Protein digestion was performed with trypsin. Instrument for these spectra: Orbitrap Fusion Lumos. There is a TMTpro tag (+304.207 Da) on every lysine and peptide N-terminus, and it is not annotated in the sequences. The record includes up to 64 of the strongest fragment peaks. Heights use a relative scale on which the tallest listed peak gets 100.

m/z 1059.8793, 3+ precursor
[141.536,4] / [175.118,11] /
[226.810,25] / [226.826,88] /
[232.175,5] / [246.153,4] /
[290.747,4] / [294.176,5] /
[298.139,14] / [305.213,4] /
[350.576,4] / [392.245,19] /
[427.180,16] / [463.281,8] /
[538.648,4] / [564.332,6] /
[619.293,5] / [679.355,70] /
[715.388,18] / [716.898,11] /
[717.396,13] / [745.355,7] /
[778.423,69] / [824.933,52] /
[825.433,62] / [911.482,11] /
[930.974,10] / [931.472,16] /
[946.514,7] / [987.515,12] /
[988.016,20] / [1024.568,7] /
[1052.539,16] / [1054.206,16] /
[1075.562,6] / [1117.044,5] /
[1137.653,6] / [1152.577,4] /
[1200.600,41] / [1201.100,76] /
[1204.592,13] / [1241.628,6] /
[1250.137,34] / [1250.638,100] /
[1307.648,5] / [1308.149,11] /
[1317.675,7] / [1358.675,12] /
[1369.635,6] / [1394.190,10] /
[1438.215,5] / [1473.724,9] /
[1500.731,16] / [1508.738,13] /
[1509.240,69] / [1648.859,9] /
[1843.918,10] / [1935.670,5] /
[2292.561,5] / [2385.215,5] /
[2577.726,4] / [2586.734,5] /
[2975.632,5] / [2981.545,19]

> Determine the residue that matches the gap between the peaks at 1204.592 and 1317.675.
Subtraction gives 113.083, which matches the residue mass of leucine or isoleucine (L/I) (113.084).

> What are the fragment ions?
ion	m/z
y1+	175.118
y2+	246.153
y6+	715.388
y12++	716.898
y14+	1648.859
y14++	824.933
y16++	930.974
y17++	987.515
y21++	1200.600
y22++	1250.137
y23++	1307.648
b1+	392.245
b2+	463.281
b3+	564.332
b4+	679.355
b5+	778.423
b7+	946.514
b8+	1075.562
b9+	1204.592
b10+	1317.675
y8-NH3+	911.482
y9-NH3+	1024.568
y10-NH3+	1137.653
y16-NH3+	1843.918
y22-NH3++	1241.628
b23-NH3++	1394.190
p-NH3+++	1054.206
int PAE	298.139
int PAEE	427.180
intact tag	305.213
y12++ isotope	717.396
y14++ isotope	825.433
y16++ isotope	931.472
y17++ isotope	988.016
y21++ isotope	1201.100
y23++ isotope	1308.149

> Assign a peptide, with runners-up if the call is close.
SATDVPAEELPDSEMFLLGRPMLQAR
Estimated probability: 99%
Other candidates: none close

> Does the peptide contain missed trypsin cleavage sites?
No, none.

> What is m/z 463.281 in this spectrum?
Ion: b2+. m/z: 463.281. Corresponds to the first 2 residues (SA), charge 1+.

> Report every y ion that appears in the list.
y1, y2, y6, y12, y14, y16, y17, y21, y22 and y23.

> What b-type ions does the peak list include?
b1, b2, b3, b4, b5, b7, b8, b9 and b10.